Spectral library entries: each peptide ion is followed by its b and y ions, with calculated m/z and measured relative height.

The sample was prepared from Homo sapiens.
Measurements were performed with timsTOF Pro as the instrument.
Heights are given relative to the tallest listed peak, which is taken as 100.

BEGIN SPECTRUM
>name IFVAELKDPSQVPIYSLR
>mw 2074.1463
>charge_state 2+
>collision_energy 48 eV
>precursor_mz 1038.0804
mz | Rel. Int. | assignment
----- | ----- | -----
916.514 | 100 | b8
651.382 | 46 | y5
1327.726 | 44 | b12
748.435 | 44 | y6
847.504 | 42 | y7
560.308 | 39 | b5
801.487 | 39 | b7
673.392 | 36 | b6
261.160 | 34 | b2
360.228 | 33 | b3
538.298 | 31 | y4
375.235 | 28 | y3
1274.674 | 27 | y11
431.265 | 15 | b4
1159.647 | 7 | y10
1402.769 | 6 | y12
END SPECTRUM

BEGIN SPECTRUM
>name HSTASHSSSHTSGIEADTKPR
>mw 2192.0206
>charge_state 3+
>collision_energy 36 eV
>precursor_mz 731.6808
mz | Rel. Int. | assignment
----- | ----- | -----
510.218 | 100 | b10++
560.742 | 80 | b11++
689.311 | 64 | b14++
616.341 | 55 | y5
400.267 | 54 | y3
537.283 | 40 | y10++
604.258 | 39 | b12++
632.769 | 39 | b13++
898.930 | 39 | y17++
1028.488 | 36 | y20++
1073.559 | 34 | y10
272.172 | 32 | y2
753.832 | 32 | b15++
882.370 | 31 | b9
687.378 | 26 | y6
984.972 | 26 | y19++
708.306 | 24 | b7
621.274 | 20 | b6
1174.606 | 18 | y11
795.338 | 17 | b8
501.314 | 16 | y4
816.421 | 16 | y7
1311.665 | 15 | y12
493.767 | 14 | y9++
397.183 | 14 | b4
1009.962 | 8 | b20++
END SPECTRUM

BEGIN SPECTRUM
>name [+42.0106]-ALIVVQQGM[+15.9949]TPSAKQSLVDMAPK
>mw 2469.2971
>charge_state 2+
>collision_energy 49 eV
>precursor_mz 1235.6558
mz | Rel. Int. | assignment
----- | ----- | -----
244.166 | 100 | y2
315.203 | 99 | y3
860.455 | 71 | y8
1099.582 | 59 | b10
446.243 | 44 | y4
1610.857 | 32 | b15
1371.730 | 13 | y13
END SPECTRUM

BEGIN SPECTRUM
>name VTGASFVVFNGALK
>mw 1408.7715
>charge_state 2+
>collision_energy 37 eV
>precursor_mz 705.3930
mz | Rel. Int. | assignment
----- | ----- | -----
329.182 | 100 | b4
1081.604 | 98 | y10
563.282 | 57 | b6
662.351 | 57 | b7
649.367 | 50 | y6
260.197 | 43 | y2
908.488 | 30 | b9
1150.589 | 14 | b12
END SPECTRUM

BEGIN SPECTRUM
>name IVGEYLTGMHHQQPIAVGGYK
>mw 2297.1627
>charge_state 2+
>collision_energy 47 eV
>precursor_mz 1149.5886
mz | Rel. Int. | assignment
----- | ----- | -----
367.198 | 100 | y3
804.461 | 100 | y8
424.219 | 90 | y4
964.481 | 88 | b9
1101.540 | 57 | b10
399.224 | 49 | b4
594.325 | 45 | y6
523.287 | 27 | y5
776.419 | 20 | b7
932.520 | 20 | y9
END SPECTRUM

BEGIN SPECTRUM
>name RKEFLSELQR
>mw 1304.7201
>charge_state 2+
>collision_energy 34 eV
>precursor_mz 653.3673
mz | Rel. Int. | assignment
----- | ----- | -----
561.314 | 100 | b4
414.246 | 87 | b3
545.304 | 87 | y4
1021.531 | 80 | y8
890.473 | 74 | b7
303.178 | 68 | y2
892.489 | 65 | y7
745.420 | 62 | y6
761.430 | 61 | b6
1149.626 | 58 | y9
416.262 | 39 | y3
632.336 | 39 | y5
1003.557 | 32 | b8
674.398 | 16 | b5
1131.616 | 14 | b9
END SPECTRUM

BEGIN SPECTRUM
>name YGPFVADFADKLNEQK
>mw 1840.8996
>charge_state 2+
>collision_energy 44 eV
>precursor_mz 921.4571
mz | Rel. Int. | assignment
----- | ----- | -----
635.319 | 100 | b6
564.282 | 87 | b5
318.145 | 85 | b3
465.213 | 81 | b4
750.346 | 72 | b7
518.257 | 65 | y4
631.341 | 51 | y5
221.092 | 48 | b2
275.171 | 48 | y2
1207.595 | 41 | y10
1278.632 | 40 | y11
759.436 | 39 | y6
897.414 | 36 | b8
1092.568 | 36 | y9
874.463 | 23 | y7
945.500 | 20 | y8
404.214 | 16 | y3
1377.701 | 9 | y12
END SPECTRUM

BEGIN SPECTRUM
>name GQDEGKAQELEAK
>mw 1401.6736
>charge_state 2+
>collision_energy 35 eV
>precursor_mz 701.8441
mz | Rel. Int. | assignment
----- | ----- | -----
916.510 | 100 | y8
347.193 | 85 | y3
301.114 | 79 | b3
814.369 | 63 | b8
460.277 | 60 | y4
589.319 | 60 | y5
487.178 | 55 | b5
1217.601 | 53 | y11
717.378 | 52 | y6
686.310 | 42 | b7
1185.538 | 33 | b11
943.412 | 29 | b9
615.273 | 15 | b6
788.415 | 15 | y7
973.531 | 14 | y9
1256.575 | 14 | b12
END SPECTRUM

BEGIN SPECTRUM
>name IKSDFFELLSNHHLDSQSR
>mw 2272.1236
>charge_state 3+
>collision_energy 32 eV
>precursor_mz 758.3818
mz | Rel. Int. | assignment
----- | ----- | -----
1016.480 | 100 | y17++
390.210 | 57 | y3
768.382 | 46 | y13++
1006.497 | 44 | b17++
242.186 | 42 | b2
421.709 | 42 | y7++
703.860 | 42 | y12++
784.896 | 40 | b13++
592.269 | 39 | y5
547.260 | 37 | y9++
262.151 | 29 | y2
444.245 | 27 | b4
590.776 | 26 | y10++
705.353 | 25 | y6
329.218 | 23 | b3
972.964 | 23 | y16++
591.314 | 22 | b5
867.425 | 21 | b7
915.450 | 18 | y15++
841.916 | 17 | y14++
1294.668 | 17 | b11
490.239 | 17 | y8++
842.411 | 15 | y7
980.509 | 15 | b8
477.242 | 12 | y4
1093.513 | 9 | y9
1406.714 | 8 | y12
647.838 | 7 | b11++
END SPECTRUM

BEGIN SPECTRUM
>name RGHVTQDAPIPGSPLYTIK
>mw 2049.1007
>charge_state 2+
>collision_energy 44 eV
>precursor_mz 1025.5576
mz | Rel. Int. | assignment
----- | ----- | -----
260.197 | 100 | y2
524.308 | 90 | y4
865.427 | 50 | b8
794.390 | 39 | b7
975.551 | 39 | y9
821.477 | 34 | y7
1075.564 | 33 | b10
734.445 | 30 | y6
1185.688 | 21 | y11
450.257 | 9 | b4
END SPECTRUM